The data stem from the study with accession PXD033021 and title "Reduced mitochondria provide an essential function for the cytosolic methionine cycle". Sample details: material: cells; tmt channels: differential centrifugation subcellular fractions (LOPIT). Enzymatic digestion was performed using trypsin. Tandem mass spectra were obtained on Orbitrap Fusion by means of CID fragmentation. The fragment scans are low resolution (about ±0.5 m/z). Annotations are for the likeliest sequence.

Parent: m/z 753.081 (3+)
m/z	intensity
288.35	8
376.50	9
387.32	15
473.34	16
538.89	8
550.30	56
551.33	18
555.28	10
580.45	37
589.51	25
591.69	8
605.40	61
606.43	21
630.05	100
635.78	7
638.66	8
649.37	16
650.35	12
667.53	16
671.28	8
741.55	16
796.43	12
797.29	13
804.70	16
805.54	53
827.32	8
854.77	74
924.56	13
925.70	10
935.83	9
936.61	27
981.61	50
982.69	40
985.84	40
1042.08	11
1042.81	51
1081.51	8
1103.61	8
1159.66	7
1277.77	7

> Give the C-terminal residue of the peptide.
R, arginine.

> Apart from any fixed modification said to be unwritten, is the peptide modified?
Yes, it carries a TMT 6/10/11-plex tag on the N-terminus.

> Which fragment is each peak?
288.35 is y2+ | 387.32 is y3+ | 473.34 is b6++ | 538.89 is b7++ | 550.30 is y4+ | 551.33 is y4+ M+1 | 580.45 is b8-H2O++ | 589.51 is b8++ | 591.69 is y10++ | 605.40 is b3+ | 606.43 is b3+ M+1 | 630.05 is b9-H2O++ | 649.37 is y5+ | 667.53 is b10++ | 796.43 is y6+ | 827.32 is y14++ | 854.77 is b13++ | 924.56 is y7+ | 925.70 is y7+ M+1 | 935.83 is b14++ | 981.61 is y8+ | 982.69 is y8+ M+1 | 985.84 is b15++ | 1042.08 is b16++ | 1159.66 is b8-H2O+

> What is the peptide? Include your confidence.
#1 (+229.16)-YLVPQDMTVGQFVYVIR | confident, 99%

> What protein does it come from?
Autophagy-related protein (PAPYR_13373, A0ABQ8U571), residues 52 to 68; the same sequence is also encoded elsewhere (other genes: 1).